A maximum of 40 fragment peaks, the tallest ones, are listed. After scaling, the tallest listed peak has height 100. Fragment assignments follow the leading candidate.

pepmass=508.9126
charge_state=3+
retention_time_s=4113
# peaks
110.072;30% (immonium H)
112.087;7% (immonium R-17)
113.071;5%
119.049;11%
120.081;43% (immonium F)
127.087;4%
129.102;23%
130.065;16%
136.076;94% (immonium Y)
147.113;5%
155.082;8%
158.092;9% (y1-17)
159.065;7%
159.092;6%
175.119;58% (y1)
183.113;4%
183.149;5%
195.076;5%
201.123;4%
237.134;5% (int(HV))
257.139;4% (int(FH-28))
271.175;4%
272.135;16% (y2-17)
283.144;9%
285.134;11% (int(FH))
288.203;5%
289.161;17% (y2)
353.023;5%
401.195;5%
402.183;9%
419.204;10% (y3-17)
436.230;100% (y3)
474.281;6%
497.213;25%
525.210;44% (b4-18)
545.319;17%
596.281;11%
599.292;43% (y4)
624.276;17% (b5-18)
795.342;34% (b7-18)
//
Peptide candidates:
  EEFHVGNLYFNR (high)
Mods: none; Theoretical neutral mass: 1523.7157 Da; Precursor error: +0.2 ppm; Observed mass: 1523.716 Da

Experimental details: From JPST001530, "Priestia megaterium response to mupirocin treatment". Species: Priestia megaterium NBRC 15308 = ATCC 14581. Sample conditions: strain: NBRC 15308 (ATCC 14581). The digesting enzyme was trypsin. Acquired on Q Exactive.